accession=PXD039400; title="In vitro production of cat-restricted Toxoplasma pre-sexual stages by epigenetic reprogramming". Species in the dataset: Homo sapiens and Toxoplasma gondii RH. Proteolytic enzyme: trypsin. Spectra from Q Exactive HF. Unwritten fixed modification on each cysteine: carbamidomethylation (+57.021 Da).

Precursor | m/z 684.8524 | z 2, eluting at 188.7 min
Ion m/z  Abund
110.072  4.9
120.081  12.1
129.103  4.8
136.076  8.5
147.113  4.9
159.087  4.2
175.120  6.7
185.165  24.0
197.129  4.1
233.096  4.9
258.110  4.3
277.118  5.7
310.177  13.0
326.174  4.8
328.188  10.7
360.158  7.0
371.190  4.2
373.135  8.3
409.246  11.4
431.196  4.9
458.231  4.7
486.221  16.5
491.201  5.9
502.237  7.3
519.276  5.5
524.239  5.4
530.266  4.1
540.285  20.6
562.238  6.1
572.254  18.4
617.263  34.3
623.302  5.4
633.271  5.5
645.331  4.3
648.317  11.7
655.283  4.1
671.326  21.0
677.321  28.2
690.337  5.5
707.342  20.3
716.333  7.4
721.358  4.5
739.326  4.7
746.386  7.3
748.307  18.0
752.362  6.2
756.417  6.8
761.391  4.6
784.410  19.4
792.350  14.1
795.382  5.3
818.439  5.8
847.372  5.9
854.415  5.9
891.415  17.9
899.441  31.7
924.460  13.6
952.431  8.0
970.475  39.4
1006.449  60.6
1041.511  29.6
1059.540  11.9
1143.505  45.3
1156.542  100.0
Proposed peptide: LVDAADLMMVYK (confidence 0.99)
Modifications: none
Formula: C61H101N13O18S2
Intensity explained: 43%
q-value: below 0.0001
Protein: Lengsin (BN1205_020740, B6KDM7)
Observed mass: 1367.690 Da
Peaks accounted for:
* 1156.542 = y10
* 970.475 = y8
* 899.441 = y7
* 1041.511 = y9
* 185.165 = a2
* 671.326 = y5
* 540.285 = y4
* 784.410 = y6
* 310.177 = y2
* 409.246 = y3
* 328.188 = b3
* 136.076 = Imm-Y
* 373.135 = int. DAAD
* 360.158 = int. DLM
* 491.201 = int. DLMM
* 147.113 = y1
* 431.196 = int. ADLM
* 129.103 = y1-H2O
* 258.110 = int. DAA
* 371.190 = int. AADL